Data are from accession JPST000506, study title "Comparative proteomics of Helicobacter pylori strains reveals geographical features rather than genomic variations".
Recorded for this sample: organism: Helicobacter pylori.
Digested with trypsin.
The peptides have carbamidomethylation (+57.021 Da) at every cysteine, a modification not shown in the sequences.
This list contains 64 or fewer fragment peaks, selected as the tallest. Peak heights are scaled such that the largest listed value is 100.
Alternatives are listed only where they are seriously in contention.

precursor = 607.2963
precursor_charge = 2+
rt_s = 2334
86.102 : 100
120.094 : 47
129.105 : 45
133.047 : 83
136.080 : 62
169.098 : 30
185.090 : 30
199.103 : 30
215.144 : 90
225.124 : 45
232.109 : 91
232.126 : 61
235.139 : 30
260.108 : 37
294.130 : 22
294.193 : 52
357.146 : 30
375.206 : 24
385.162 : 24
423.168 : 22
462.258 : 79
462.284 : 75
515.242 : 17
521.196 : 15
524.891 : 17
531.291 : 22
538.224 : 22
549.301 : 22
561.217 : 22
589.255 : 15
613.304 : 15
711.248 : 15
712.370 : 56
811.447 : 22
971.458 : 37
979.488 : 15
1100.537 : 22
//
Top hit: EICVYSPAFK
Confidence: firm, 99%
Molecular formula: C56H84N12O16S; Precursor error: -5.6 ppm; Bonds covered: 6 of 9; Order not shown by the fragments: E1-I2, P7-A8, F9-K10
Fragment annotation:
294.19 → y2
462.28 → y4
549.30 → y5
712.37 → y6
811.45 → y7
971.46 → y8
129.11 → y1-H2O
531.29 → y5-H2O
225.12 → b2-H2O
385.16 → b3-H2O
215.14 → a2
423.17 → internal-CVY
133.05 → imm. C(cam)